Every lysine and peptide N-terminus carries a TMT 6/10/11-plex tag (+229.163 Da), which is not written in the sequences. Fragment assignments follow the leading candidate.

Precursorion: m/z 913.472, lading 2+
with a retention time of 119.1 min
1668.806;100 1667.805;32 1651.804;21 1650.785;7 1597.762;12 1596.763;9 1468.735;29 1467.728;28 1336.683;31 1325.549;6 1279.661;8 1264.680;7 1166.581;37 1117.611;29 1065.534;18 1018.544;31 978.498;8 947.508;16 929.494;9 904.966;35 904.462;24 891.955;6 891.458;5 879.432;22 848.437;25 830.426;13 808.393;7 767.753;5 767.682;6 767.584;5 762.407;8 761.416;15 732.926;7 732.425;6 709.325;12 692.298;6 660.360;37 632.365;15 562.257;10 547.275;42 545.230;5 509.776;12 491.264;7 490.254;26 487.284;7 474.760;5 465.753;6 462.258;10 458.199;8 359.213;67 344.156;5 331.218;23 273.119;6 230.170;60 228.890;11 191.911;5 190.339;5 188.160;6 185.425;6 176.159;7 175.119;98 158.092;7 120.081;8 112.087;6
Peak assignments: y1 +R 175.119 | y5 562.257 | y6 +F 709.325 | y7 +V 808.393 | y8 +A 879.432 | y9 +V 978.498 | y10 +S 1065.534 | y11 +T 1166.581 | y12 +I 1279.661 | y13 +G 1336.683 | y14 +M 1467.728 | b1 +E 359.213 | b2 +M 490.254 | b3 +G 547.275 | b4 +I 660.360 | b6 +TS 848.437 | b7 +V 947.508 | b8 +A 1018.544 | b9 +V 1117.611 | b10 +F 1264.680 | y1-NH3 158.092 | y2-NH3 273.119 | y3-NH3 344.156 | y4-NH3 458.199 | y5-NH3 545.230 | y6-NH3 692.298 | b6-H2O 830.426 | b7-H2O 929.494 | a1 331.218 | a2 462.258 | a4 632.365 | precursor-H2O(2+) 904.462 | imm. R-NH3 112.087 | imm. F 120.081 | cleaved tag 230.170 | precursor-H2O(2+) isotope 904.966 | y14 isotope 1468.735
Peptide call: EMGITSVAVFSNADR
Match probability: 99%
Other possibilities: none in contention
Elemental formula: C75[13C]4H129N20[15N]O26S
Theoretical neutral mass: 1824.9243 Da
Share of listed intensity explained: 72%
Bond coverage: 11 of 14
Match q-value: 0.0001
Order not shown by the fragments: S11-D14

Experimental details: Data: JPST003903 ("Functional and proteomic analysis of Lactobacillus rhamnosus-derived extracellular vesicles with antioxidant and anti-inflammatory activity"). Derived from Lacticaseibacillus rhamnosus. Recorded for this sample: strain: BS-Pro-8 (KCTC 15876BP); material: bacterial vesicles (extracellular vesicles and cell-derived vesicles, pooled); method: TMT 6-plex, nano-LC C18, Orbitrap Exploris 480; tmt channels: extracellular vesicles and cell-derived vesicles. Enzymatic digestion was performed using trypsin. Precursors were fragmented using HCD.